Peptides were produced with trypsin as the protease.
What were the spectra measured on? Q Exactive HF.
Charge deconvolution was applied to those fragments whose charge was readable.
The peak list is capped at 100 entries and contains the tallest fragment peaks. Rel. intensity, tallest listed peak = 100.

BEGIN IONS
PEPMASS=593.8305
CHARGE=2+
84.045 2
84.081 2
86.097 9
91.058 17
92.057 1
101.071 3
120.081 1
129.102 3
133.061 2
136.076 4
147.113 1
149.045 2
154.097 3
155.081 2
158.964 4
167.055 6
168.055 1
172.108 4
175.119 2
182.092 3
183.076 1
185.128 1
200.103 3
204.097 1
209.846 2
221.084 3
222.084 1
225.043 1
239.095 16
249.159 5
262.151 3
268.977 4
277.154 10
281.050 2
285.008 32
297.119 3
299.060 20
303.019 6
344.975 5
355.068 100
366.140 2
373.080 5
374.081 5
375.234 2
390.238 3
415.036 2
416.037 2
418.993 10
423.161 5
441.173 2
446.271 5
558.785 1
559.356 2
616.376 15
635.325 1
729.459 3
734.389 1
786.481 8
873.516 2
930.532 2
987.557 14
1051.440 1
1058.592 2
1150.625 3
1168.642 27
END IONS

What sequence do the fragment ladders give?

Neutral precursor mass: 1185.646 Da, from m/z 593.8305 at charge 2+.

The y ladder begins at 19.018 (water plus a proton) and is read from the C-terminus:
y1 175.119: +156.101 = R
y2 262.151: +87.032 = S
y3 375.234: +113.083 = L/I
y4 446.271: +71.037 = A
y5 559.356: +113.085 = L/I
y6 616.376: +57.020 = G
y7 729.459: +113.083 = L/I
y8 786.481: +57.022 = G
y9 873.516: +87.035 = S
y10 930.532: +57.016 = G
y11 987.557: +57.025 = G
y12 1058.592: +71.035 = A
Difference between MH+ and the last y ion: 128.06 = Q

The peptide matched here is QAGGSGLGLAISR; its mass is calculated as 1185.647 Da. Note that the steps do not separate L from I.

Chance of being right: 0.99
Peak annotations: immonium Q-17 = 84.045 | immonium L/I = 86.097 | a1 = 101.071 | a2 = 172.108 | y1 = 175.119 | b2-18 = 182.092 | b2-17 = 183.076 | b2 = 200.103 | y2 = 262.151 | b4-17 = 297.119 | y3 = 375.234 | b6-17 = 441.173 | y4 = 446.271 | y5 = 559.356 | y6 = 616.376 | y7 = 729.459 | y8 = 786.481 | y9 = 873.516 | y10 = 930.532 | y11 = 987.557 | y12 = 1058.592